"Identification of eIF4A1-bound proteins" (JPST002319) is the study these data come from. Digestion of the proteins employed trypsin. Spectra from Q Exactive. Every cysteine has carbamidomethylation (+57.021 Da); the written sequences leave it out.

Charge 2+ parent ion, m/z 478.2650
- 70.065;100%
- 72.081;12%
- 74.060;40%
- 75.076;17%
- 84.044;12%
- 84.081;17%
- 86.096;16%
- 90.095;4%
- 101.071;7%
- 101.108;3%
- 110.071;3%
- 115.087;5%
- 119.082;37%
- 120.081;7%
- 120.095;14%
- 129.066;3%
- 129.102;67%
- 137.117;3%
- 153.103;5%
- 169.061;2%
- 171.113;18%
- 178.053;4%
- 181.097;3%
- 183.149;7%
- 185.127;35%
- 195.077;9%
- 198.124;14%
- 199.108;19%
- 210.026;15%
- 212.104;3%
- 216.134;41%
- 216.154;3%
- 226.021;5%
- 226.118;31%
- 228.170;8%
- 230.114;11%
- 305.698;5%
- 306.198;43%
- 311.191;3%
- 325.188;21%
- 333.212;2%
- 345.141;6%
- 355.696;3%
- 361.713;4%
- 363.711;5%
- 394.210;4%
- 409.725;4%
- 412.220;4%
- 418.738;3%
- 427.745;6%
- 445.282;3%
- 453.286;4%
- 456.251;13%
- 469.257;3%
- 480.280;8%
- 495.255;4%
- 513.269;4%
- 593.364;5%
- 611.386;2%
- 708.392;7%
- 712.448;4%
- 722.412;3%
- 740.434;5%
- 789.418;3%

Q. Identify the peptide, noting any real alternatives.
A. TQDLFR[Label:13C(6)15N(4)]R[Label:13C(6)15N(4)]
Confidence: 90%

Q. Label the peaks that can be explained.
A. [(74.06, "a(1)"), (84.04, "imm(Q-NH3)"), (86.10, "imm(L/I)"), (101.07, "imm(Q)"), (120.08, "imm(F)"), (185.13, "y(1)"), (212.10, "b(2)-H2O"), (230.11, "b(2)"), (306.20, "y(4)++"), (345.14, "b(3)"), (363.71, "y(5)++"), (418.74, "y(6)-H2O++"), (427.75, "y(6)++"), (469.26, "parent-H2O++"), (611.39, "y(4)")]